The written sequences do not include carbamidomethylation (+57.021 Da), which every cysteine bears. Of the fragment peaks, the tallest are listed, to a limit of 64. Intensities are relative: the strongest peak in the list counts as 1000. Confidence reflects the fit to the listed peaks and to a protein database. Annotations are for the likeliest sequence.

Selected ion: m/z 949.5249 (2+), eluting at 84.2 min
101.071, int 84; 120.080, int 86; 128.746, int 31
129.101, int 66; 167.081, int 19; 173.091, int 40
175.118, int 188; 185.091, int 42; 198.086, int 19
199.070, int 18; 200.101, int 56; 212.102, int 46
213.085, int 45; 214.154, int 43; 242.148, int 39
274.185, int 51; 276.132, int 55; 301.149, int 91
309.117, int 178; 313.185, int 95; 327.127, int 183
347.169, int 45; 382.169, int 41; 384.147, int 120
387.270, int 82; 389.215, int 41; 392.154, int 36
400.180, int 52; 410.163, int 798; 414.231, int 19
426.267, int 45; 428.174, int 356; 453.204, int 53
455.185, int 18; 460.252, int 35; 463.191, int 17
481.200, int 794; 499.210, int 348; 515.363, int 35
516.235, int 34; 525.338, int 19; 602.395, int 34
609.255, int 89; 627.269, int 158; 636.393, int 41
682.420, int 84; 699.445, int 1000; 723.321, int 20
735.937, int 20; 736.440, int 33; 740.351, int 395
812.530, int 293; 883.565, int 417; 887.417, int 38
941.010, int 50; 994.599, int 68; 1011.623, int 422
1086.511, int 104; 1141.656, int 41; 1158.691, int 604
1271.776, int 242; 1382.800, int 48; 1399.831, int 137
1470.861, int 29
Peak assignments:
ion	m/z
Q immonium	101.071
F immonium	120.080
internal PS-H2O	167.081
internal TA	173.091
y1	175.118
internal PS	185.091
b2	199.070
internal AQ	200.101
internal QL-CO	214.154
internal QL	242.148
y2	274.185
internal FQ	276.132
internal QTA	301.149
b3-H2O	309.117
internal AQL	313.185
b3	327.127
internal FQA	347.169
y3	387.270
internal QLF	389.215
a4	400.180
b4-H2O	410.163
internal TAQL	414.231
internal LPSK	426.267
b4	428.174
internal AQLF	460.252
b5-H2O	481.200
b5	499.210
y4	515.363
internal PSKLV	525.338
y5	602.395
b6-H2O	609.255
b6	627.269
y11++	636.393
y6-NH3	682.420
y6	699.445
b7-NH3	723.321
y13++	735.937
y13++ isotope	736.440
b7	740.351
y7	812.530
y8	883.565
b8	887.417
parent-NH3++	941.010
y9-NH3	994.599
y9	1011.623
b10	1086.511
y10-NH3	1141.656
y10	1158.691
y11	1271.776
y12-NH3	1382.800
y12	1399.831
y13	1470.861
Possible sequences:
#1 [-17.0265]-QSQTAQLFQALPSKLVR	secure, 99%
Cleavages seen: 15 of 16
Source protein: Large ribosomal subunit protein uL10 (rplJ, P41103)
Location: 144-160
Precursor neutral mass: 1897.035 Da
Residues whose order the peaks leave open: Q1-S2

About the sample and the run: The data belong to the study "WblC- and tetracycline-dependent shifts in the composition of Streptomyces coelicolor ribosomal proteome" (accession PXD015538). Sampled organism(s): Streptomyces coelicolor A3(2). Recorded for this sample: strain: A3(2); material: 70S ribosome fraction; genotype: wblC deletion mutant; treatment: tetracycline; dose: 0.25 µg/ml; time: 2 h. Enzyme: trypsin. Instrument and fragmentation method: Q Exactive, HCD.